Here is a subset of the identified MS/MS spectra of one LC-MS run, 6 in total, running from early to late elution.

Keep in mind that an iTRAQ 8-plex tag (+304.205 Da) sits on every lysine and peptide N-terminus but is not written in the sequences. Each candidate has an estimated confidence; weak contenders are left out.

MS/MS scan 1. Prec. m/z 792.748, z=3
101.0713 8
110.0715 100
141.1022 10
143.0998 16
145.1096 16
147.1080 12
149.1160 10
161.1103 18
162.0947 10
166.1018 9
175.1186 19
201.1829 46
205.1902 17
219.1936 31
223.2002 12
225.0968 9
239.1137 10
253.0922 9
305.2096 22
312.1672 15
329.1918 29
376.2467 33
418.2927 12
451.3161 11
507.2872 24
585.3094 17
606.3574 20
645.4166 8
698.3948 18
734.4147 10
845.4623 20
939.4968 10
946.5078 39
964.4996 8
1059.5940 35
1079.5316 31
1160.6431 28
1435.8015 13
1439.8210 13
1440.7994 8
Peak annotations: imm Q = 101.0713, imm H = 110.0715, y1 = 175.1186, internal DH-CO = 225.0968, internal HT = 239.1137, internal DH = 253.0922, cleaved tag = 305.2096, y3-NH3 = 312.1672, y3 = 329.1918, b1 = 376.2467, b2 = 507.2872, y5 = 585.3094, b3 = 606.3574, y6 = 698.3948, b4 = 734.4147, y7 = 845.4623, y8 = 946.5078, b6 = 964.4996, y9 = 1059.5940, b7 = 1079.5316, y10 = 1160.6431
Peptide: AMVQTEDHTLTFIQQPGR 99%
Modified residues: only the fixed ones | Intensity explained: 64% | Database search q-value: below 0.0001 | Observed mass: 2375.222 Da

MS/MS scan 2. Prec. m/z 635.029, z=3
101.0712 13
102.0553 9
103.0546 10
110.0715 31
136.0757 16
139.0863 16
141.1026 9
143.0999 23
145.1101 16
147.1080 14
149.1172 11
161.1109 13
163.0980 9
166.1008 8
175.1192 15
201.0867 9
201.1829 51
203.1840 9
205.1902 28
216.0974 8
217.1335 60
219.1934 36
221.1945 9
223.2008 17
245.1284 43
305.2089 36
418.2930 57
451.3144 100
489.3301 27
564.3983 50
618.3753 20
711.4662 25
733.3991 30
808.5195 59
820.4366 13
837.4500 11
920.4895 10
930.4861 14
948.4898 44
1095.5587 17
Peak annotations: imm Q = 101.0712, imm E = 102.0553, internal AE = 201.0867, internal SQ = 216.0974, internal FP-CO = 217.1335, internal FP = 245.1284, cleaved tag = 305.2089, b1 = 418.2930, y1 = 451.3144, b2 = 489.3301, y2 = 564.3983, b3 = 618.3753, y3 = 711.4662, b4 = 733.3991, y4 = 808.5195, b5 = 820.4366, a6 = 920.4895, b6-H2O = 930.4861, b6 = 948.4898, b7 = 1095.5587
Peptide: IAEDSQFPFIK 99%
Modified residues: only the fixed ones | Intensity explained: 65% | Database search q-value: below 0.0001 | Observed mass: 1902.065 Da

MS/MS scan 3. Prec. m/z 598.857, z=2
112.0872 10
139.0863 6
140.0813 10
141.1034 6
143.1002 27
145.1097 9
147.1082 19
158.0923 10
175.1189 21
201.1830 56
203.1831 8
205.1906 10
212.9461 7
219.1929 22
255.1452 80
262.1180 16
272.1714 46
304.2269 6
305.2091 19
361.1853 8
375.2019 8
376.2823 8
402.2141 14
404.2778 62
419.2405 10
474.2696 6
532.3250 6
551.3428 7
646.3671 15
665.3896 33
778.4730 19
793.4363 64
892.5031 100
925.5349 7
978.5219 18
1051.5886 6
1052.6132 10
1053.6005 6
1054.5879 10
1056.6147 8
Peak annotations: imm R-NH3 = 112.0872, y1-NH3 = 158.0923, y1 = 175.1189, y2-NH3 = 255.1452, internal FN = 262.1180, y2 = 272.1714, internal FNL = 375.2019, a1 = 376.2823, y3-NH3 = 402.2141, b1 = 404.2778, y3 = 419.2405, y4 = 532.3250, b2 = 551.3428, y5 = 646.3671, b3 = 665.3896, b4 = 778.4730, y6 = 793.4363, b5 = 925.5349
Peptide: VFNLFPR 99%
Modified residues: only the fixed ones | Intensity explained: 54% | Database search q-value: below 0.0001 | Observed mass: 1195.699 Da

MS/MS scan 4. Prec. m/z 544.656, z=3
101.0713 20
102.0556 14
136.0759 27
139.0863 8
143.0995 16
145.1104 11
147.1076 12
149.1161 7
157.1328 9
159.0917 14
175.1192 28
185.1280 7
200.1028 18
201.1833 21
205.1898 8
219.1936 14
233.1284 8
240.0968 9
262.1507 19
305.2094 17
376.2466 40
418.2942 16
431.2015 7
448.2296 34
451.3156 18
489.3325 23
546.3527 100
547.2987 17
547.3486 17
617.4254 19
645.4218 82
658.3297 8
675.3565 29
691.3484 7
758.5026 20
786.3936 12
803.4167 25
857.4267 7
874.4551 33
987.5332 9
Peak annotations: imm Q = 101.0713, internal LA-CO = 157.1328, imm W = 159.0917, y1 = 175.1192, internal LA = 185.1280, internal AQ = 200.1028, y2 = 262.1507, cleaved tag = 305.2094, b1 = 376.2466, y3-NH3 = 431.2015, y3 = 448.2296, b2 = 489.3325, b3 = 546.3527, y4 = 547.2987, a4 = 617.4254, b4 = 645.4218, y5-NH3 = 658.3297, y5 = 675.3565, b5 = 758.5026, y6-NH3 = 786.3936, y6 = 803.4167, y7-NH3 = 857.4267, y7 = 874.4551, y8 = 987.5332
Peptide: ALGVLAQQVWSR 99%
Modified residues: only the fixed ones | Intensity explained: 74% | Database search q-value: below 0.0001 | Observed mass: 1630.946 Da

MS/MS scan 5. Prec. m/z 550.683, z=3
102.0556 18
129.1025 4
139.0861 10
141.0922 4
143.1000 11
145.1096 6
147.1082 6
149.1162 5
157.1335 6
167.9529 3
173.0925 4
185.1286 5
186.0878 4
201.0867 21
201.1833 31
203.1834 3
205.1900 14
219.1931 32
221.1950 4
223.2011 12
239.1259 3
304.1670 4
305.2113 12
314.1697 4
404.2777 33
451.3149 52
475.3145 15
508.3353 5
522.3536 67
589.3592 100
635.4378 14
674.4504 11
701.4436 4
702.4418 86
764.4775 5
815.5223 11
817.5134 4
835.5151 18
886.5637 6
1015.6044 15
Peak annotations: imm E = 102.0556, internal IA-CO = 157.1335, internal AE-CO = 173.0925, internal IA = 185.1286, internal AN = 186.0878, internal AE = 201.0867, cleaved tag = 305.2113, internal IAE = 314.1697, b1 = 404.2777, y1 = 451.3149, b2 = 475.3145, y2 = 522.3536, b3 = 589.3592, y3 = 635.4378, a4 = 674.4504, b4 = 702.4418, y4 = 764.4775, b5 = 815.5223, y5-H2O = 817.5134, y5 = 835.5151, b6 = 886.5637, b7 = 1015.6044
Peptide: VANIIAELAK 99%
Modified residues: only the fixed ones | Intensity explained: 76% | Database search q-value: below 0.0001 | Observed mass: 1649.027 Da

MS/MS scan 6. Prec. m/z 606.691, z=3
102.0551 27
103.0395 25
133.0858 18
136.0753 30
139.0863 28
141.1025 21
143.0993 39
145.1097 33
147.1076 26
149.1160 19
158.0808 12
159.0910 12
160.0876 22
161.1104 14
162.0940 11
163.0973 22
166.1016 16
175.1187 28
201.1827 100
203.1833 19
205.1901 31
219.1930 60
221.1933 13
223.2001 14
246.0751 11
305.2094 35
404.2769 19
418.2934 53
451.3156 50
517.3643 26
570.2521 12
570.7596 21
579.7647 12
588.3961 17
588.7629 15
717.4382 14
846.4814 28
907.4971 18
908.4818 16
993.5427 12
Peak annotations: imm E = 102.0551, cleaved tag = 305.2094, b1 = 418.2934, b2 = 517.3643, b3 = 588.3961, b4 = 717.4382, b5 = 846.4814, b6 = 993.5427
Peptide: IVAEEFLKNF 99%
Modified residues: only the fixed ones | Intensity explained: 21% | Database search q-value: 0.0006 | Observed mass: 1817.051 Da

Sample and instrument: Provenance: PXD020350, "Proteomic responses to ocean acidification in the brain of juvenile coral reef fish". The sample originates from Acanthochromis polyacanthus. The study examines how elevated CO2 (short-term, long-term developmental and inter-generational exposure) affects the brain proteome of 5-week-old juvenile spiny damselfish whose parents were either behaviourally sensitive or tolerant to elevated CO2. Pools of three brains per treatment and parental phenotype were labelled with iTRAQ 8-plex, giving two experiments (two family lines) each mixing four CO2 treatments for two parental phenotypes. The protease used was trypsin. The instrument was Q Exactive HF.